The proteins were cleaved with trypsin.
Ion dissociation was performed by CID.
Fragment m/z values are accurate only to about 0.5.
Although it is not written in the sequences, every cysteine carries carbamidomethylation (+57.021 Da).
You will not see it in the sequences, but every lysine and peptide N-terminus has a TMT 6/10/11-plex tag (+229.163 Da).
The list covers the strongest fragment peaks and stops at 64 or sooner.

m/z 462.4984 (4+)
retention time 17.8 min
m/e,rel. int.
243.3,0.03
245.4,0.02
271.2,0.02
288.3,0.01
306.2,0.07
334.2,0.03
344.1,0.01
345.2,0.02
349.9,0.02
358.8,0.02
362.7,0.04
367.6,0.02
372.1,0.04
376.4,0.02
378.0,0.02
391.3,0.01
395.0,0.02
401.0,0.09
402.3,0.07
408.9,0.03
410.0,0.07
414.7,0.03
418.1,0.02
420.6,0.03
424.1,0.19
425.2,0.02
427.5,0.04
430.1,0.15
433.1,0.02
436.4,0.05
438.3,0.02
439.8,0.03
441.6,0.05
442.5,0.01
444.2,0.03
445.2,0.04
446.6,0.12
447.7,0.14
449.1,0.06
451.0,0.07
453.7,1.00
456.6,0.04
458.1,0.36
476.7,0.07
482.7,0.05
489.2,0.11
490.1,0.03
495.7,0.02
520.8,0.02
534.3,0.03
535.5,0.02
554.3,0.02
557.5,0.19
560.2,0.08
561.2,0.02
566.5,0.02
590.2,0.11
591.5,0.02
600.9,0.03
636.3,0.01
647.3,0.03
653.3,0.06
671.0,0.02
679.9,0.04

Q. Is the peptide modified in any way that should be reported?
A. The answer is no.

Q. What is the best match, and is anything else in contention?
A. YTRPQTHSSASGGIR
Assignment confidence: very strong, 99%
Alternatives: none found

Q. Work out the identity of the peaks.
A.
345.2  y3
489.2  y5
560.2  y6
647.3  y7
557.5  b7^2
401.0  b8^3
430.1  b9^3
453.7  b10^3
590.2  y12-18^2
458.1  p-18^4
490.1  y5 M+1
561.2  y6 M+1